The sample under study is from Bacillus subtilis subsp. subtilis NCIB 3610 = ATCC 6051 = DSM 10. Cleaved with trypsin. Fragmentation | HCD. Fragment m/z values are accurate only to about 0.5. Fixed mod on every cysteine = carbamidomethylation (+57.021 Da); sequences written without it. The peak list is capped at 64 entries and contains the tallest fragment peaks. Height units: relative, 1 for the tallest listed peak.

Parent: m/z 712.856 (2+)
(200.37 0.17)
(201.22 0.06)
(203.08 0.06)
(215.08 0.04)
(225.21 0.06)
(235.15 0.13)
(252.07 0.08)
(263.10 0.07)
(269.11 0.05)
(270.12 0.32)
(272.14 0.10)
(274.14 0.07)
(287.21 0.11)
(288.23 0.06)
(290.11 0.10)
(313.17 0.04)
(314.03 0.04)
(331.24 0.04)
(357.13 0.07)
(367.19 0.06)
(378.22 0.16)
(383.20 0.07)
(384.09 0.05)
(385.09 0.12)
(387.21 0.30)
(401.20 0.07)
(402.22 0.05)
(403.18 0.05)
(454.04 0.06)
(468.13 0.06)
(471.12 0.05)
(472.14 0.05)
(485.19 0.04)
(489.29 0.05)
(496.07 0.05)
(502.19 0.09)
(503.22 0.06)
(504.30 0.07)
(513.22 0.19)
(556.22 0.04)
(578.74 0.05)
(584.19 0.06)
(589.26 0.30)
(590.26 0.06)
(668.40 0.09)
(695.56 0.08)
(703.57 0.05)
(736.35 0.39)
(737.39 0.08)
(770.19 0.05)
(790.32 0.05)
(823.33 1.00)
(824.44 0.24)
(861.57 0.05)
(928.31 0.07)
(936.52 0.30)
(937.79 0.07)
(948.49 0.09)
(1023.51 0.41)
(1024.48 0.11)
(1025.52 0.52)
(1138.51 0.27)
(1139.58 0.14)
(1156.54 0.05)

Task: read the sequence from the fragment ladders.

At charge 2+, a precursor m/z of 712.856 gives a neutral mass of 1423.697 Da.

The y series goes from the C-terminus, and its starting value is water plus a proton (19.018):
y2 274.14: +255.12 = maybe R + V; order not shown
y3 387.21: +113.07 = L/I
y4 502.19: +114.98 = D
y5 589.26: +87.07 = S
y6 736.35: +147.09 = F
y7 823.33: +86.98 = S
y8 936.52: +113.19 = L/I
y9 1023.51: +86.99 = S
y10 1138.51: +115.00 = D
From the last y ion to the intact peptide (MH+): 286.19 = an open gap

Partial sequence: [gap 286.19]DSLSFSDL[gap 255.12]. Each L may be isoleucine.

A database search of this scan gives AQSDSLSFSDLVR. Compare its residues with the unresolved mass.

AQS accounts for the 286.19 gap (calc. 286.128).
VR accounts for the 255.12 gap (calc. 255.170).
Calculated mass 1423.694 Da; observed 1423.697 Da.

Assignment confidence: 99%
Marked peaks: b3-H2O = 269.11, b3-NH3 = 270.12, y2 = 274.14, b3 = 287.21, b4-NH3 = 385.09, y3 = 387.21, b5-H2O = 471.12, y4-NH3 = 485.19, y4 = 502.19, b6-H2O = 584.19, y5 = 589.26, y5 isotope = 590.26, y12-H2O++ = 668.40, y6 = 736.35, y6 isotope = 737.39, y7 = 823.33, y7 isotope = 824.44, y8 = 936.52, y9 = 1023.51, y9 isotope = 1024.48, y10 = 1138.51, y10 isotope = 1139.58